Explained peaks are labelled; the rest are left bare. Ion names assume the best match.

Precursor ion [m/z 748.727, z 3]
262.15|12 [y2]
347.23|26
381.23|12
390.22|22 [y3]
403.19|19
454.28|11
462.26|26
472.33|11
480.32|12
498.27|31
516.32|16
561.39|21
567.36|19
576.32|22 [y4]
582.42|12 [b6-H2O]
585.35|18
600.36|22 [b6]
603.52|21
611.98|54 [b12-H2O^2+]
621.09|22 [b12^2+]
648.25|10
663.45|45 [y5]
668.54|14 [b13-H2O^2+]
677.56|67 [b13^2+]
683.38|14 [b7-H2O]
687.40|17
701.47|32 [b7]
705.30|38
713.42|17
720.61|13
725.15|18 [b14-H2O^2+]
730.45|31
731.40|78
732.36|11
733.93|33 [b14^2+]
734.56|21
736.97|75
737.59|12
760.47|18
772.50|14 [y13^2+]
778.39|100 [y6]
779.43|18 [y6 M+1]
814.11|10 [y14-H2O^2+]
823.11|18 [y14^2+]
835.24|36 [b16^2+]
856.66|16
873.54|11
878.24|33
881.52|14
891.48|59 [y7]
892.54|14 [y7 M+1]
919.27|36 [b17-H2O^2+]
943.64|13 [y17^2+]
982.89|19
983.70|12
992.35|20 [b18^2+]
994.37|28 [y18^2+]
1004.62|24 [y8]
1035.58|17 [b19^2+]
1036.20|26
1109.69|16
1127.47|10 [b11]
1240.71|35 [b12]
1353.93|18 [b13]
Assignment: WATAGLTPDLTLLLDSWQSR, confident, 99%
Formula: C102H158N26O31
Calculated mass: 2243.1586 Da
Intensity explained: 54%
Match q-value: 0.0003
Observed mass: 2243.159 Da

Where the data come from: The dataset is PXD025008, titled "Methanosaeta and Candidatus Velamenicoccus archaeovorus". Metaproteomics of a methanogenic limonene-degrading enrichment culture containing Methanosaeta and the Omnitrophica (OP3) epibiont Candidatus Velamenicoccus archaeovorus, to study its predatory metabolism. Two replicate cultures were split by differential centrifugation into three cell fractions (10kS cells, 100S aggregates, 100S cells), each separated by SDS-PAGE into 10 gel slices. Proteins were cut into peptides with trypsin. Instrument used: LTQ Orbitrap Velos. Fragmentation used: CID. Fragment m/z values are accurate only to about 0.5.